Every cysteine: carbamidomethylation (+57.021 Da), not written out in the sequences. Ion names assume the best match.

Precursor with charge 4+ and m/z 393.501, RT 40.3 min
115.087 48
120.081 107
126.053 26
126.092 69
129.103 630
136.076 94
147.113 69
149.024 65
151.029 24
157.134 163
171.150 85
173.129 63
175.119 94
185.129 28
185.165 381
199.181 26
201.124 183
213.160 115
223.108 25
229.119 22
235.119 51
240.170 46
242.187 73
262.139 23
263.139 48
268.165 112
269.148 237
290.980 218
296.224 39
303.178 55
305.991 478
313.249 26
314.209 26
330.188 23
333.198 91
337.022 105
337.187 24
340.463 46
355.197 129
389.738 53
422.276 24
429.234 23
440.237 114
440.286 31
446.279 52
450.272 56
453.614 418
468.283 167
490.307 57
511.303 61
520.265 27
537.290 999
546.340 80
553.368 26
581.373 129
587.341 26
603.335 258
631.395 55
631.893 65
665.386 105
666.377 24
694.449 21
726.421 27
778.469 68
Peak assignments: 175.119 y1+, 303.178 y2+, 440.237 y3+, 537.290 y4+, 269.148 y4++, 665.386 y5+, 333.198 y5++, 778.469 y6+, 389.738 y6++, 446.279 y7++, 546.340 y9++, 520.265 y4-NH3+, 314.209 SLL internal
Sequence: [Acetyl]-IVPKSLLLKPHQR - fairly confident, 95%
PTMs: acetylation on the N-terminus
Chemical formula: C73H127N21O17
Theoretical neutral mass: 1569.9719 Da
Protein match: Serine/threonine-protein kinase PLK1 (PLK1, P53350)
Position in protein: 83-95
Organism: Homo sapiens
Precursor neutral mass: 1569.975 Da
Order not fixed by the main ion series: I1-K4, S5-L6

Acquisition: The biological material was derived from Homo sapiens. The sample was digested using trypsin. The fragments were produced by HCD.